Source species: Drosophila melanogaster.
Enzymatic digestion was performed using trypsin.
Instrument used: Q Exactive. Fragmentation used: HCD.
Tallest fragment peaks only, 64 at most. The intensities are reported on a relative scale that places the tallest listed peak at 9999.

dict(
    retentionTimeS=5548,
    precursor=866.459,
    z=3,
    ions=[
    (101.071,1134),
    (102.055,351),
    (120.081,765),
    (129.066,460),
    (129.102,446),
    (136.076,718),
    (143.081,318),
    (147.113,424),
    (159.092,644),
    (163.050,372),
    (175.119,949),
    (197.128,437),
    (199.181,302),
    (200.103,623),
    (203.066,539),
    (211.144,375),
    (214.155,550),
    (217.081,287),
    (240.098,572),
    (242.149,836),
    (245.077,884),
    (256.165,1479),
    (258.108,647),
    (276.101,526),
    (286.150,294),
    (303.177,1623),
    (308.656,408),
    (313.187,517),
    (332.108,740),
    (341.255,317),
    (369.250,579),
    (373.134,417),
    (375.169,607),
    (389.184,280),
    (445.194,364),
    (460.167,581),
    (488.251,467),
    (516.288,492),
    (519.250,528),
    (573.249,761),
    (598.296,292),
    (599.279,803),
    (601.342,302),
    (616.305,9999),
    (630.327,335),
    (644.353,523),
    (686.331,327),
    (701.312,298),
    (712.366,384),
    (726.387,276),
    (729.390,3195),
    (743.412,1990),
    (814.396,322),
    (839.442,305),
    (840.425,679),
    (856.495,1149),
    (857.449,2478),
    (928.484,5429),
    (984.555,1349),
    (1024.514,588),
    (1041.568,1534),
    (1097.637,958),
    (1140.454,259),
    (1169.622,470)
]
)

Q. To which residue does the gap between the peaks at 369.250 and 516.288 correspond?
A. Measured gap 147.038 versus residue mass 147.035: a match to methionine (M) with oxidation.

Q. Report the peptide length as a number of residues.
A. 23 residues.

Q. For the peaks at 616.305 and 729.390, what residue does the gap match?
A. Subtraction gives 113.085, which matches the residue mass of leucine or isoleucine (L/I) (113.084).

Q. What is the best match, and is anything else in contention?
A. AALIM(+15.99)QVLQLSDEQIAQLPSEQR - secure

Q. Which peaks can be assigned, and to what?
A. Imm-Q = 101.071; Imm-E = 102.055; b(2) = 143.081; y(1) = 175.119; internal AQ = 200.103; internal SD = 203.066; internal LP = 211.144; internal LQ-CO = 214.155; internal SE = 217.081; internal EQ-H2O = 240.098; internal LQ = 242.149; internal DE = 245.077; b(3) = 256.165; internal EQ = 258.108; internal M(+15.99)Q = 276.101; y(2)-NH3 = 286.150; y(2) = 303.177; y(5)^2+ = 308.656; internal QIA = 313.187; internal SDE = 332.108; a(4) = 341.255; b(4) = 369.250; internal DEQ = 373.134; internal M(+15.99)QV = 375.169; internal IM(+15.99)Q = 389.184; internal LSDE = 445.194; internal SDEQ = 460.167; internal IM(+15.99)QV = 488.251; b(5) = 516.288; y(4) = 519.250; y(5)-H2O = 598.296; y(5)-NH3 = 599.279; y(5) = 616.305; y(6)-NH3 = 712.366; b(7)-NH3 = 726.387; y(6) = 729.390; b(7) = 743.412; y(7)-H2O = 839.442; y(7)-NH3 = 840.425; b(8) = 856.495; y(7) = 857.449; y(8) = 928.484; b(9) = 984.555; y(9) = 1041.568; b(10) = 1097.637; y(10) = 1169.622

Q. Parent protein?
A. RE27227p (CstF64, Q86NL1), residues 381 to 403; number of other genes with the same peptide: 1.